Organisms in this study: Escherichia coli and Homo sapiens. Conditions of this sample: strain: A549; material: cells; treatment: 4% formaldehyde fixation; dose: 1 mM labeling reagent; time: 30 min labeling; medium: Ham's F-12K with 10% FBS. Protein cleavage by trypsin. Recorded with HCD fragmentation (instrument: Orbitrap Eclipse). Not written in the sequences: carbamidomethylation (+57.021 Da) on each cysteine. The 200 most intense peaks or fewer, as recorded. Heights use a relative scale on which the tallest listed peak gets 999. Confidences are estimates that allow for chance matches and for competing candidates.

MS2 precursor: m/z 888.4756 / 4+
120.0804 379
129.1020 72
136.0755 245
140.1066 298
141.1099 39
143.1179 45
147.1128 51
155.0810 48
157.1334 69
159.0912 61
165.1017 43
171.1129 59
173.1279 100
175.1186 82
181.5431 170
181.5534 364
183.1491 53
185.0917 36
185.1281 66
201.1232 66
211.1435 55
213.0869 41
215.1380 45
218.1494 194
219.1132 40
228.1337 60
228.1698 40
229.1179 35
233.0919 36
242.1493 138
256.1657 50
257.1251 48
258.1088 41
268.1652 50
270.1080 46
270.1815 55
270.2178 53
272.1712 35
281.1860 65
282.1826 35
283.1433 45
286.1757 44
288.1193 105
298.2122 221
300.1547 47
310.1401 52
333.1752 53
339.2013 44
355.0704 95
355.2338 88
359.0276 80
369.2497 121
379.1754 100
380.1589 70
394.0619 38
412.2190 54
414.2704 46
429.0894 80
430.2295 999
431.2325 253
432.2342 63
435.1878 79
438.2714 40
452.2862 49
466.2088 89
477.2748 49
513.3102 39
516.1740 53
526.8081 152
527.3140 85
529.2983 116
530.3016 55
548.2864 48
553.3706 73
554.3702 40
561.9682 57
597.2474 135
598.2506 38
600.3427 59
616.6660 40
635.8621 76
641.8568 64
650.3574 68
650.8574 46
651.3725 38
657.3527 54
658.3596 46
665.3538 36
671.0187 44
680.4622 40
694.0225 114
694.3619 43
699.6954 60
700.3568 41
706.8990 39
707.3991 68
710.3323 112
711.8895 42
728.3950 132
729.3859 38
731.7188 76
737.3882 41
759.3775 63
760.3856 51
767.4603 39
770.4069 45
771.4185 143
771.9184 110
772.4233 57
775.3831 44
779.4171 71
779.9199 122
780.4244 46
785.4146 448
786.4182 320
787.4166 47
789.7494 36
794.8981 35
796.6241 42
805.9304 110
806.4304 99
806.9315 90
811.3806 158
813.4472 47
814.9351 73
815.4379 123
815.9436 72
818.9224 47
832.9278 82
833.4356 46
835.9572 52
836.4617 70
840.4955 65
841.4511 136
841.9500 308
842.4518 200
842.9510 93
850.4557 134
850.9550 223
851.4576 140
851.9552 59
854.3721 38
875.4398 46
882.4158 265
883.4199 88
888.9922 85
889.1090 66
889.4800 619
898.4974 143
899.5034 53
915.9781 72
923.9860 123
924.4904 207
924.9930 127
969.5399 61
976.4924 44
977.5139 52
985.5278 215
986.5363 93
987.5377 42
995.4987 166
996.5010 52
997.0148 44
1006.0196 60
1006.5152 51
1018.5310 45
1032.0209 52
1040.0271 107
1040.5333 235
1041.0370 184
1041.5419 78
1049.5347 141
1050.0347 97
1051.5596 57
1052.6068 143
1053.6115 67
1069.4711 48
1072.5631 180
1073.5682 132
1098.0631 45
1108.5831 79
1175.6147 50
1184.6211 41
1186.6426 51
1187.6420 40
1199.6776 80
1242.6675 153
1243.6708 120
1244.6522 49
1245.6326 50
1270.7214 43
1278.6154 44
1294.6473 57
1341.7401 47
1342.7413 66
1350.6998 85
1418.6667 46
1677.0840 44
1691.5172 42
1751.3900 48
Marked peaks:
120.0804	immonium F
129.1020	y1-18
136.0755	immonium Y
143.1179	int. GL-28
147.1128	y1
171.1129	int. GL
185.0917	int. PD-28
185.1281	b3^2+
201.1232	y2-17
213.0869	int. PD
218.1494	y2
219.1132	int. AF
228.1337	int. NL
228.1698	int. K[+56.0262]A-28
229.1179	int. LD
242.1493	int. LGA
256.1657	int. K[+56.0262]A
257.1251	int. GAQ
270.1080	int. ESA-18
270.1815	int. IVG
270.2178	a2
281.1860	b2-17
288.1193	int. ESA
298.2122	b2
333.1752	y3
369.2497	b3
412.2190	y4-18
430.2295	y4
431.2325	y4 isotope
432.2342	y4 2nd isotope
435.1878	int. ESAF
438.2714	b4-18
529.2983	y5
530.3016	y5 isotope
650.3574	b11^2+
650.8574	b11^2+ isotope
657.3527	y6
658.3596	y6 isotope
699.6954	b18^3+
706.8990	b12^2+
728.3950	y7
737.3882	b19^3+
770.4069	b20^3+
771.4185	b13^2+
771.9184	b13^2+ isotope
772.4233	b13^2+ 2nd isotope
785.4146	y8
786.4182	y8 isotope
787.4166	y8 2nd isotope
805.9304	b14-18^2+
806.4304	b14-18^2+ isotope
806.9315	b14-18^2+ 2nd isotope
814.9351	b14^2+
815.4379	b14^2+ isotope
815.9436	b14^2+ 2nd isotope
840.4955	b7
841.4511	b15-18^2+
850.4557	b15^2+
850.9550	b15^2+ isotope
851.4576	b15^2+ 2nd isotope
851.9552	b15^2+ 3rd isotope
898.4974	y9
899.5034	y9 isotope
923.9860	b16^2+
924.4904	b16^2+ isotope
924.9930	b16^2+ 2nd isotope
985.5278	y10
986.5363	y10 isotope
987.5377	y10 2nd isotope
997.0148	b17-17^2+
1040.0271	b18-18^2+
1040.5333	b18-18^2+ isotope
1041.0370	b18-18^2+ 2nd isotope
1041.5419	b18-18^2+ 3rd isotope
1072.5631	y11
1073.5682	y11 isotope
1242.6675	y13
1243.6708	y13 isotope
1341.7401	y14
1342.7413	y14 isotope
Candidates:
- LK[+56.0262]ASLDRPFTNLESAFYSIVGLSSLGAQVPDAK 0.90
PTMs: propionylation on K2
Elemental formula: C161H256N40O50
Share of listed intensity explained: 50%
Backbone bonds with an ion: 23 of 32
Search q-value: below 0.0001
Observed mass: 3549.873 Da
Residues whose order the peaks leave open: L1-K2, S4-R7, P8-N11, Y17-S18, G21-L22